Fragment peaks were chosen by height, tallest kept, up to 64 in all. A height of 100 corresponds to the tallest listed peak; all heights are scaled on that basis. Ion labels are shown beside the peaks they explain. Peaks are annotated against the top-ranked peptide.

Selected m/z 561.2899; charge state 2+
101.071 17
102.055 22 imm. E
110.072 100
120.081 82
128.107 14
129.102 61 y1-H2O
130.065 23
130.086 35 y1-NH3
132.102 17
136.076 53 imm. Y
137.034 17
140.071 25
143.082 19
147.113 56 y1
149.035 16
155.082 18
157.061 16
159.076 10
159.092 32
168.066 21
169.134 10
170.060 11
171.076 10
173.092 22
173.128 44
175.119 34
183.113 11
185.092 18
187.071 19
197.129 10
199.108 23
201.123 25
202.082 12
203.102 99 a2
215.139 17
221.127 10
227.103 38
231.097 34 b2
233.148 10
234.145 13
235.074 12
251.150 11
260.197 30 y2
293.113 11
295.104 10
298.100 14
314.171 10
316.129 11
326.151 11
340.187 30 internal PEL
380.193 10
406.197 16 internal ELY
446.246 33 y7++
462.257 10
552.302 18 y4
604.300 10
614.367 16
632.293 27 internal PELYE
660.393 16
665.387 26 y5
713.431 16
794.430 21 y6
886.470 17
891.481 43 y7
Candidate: TEPELYEIK - 99%
PTMs: none | Chemical formula: C51H80N10O18 | Error: +0.0 ppm | Bond coverage: 6 of 8 | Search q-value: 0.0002 | Precursor neutral mass: 1120.565 Da | Residues whose order the peaks leave open: T1-E2, Y6-E7

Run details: The sample is from Drosophila melanogaster. The protease here was trypsin. MS2 spectra: HCD, acquired on Q Exactive.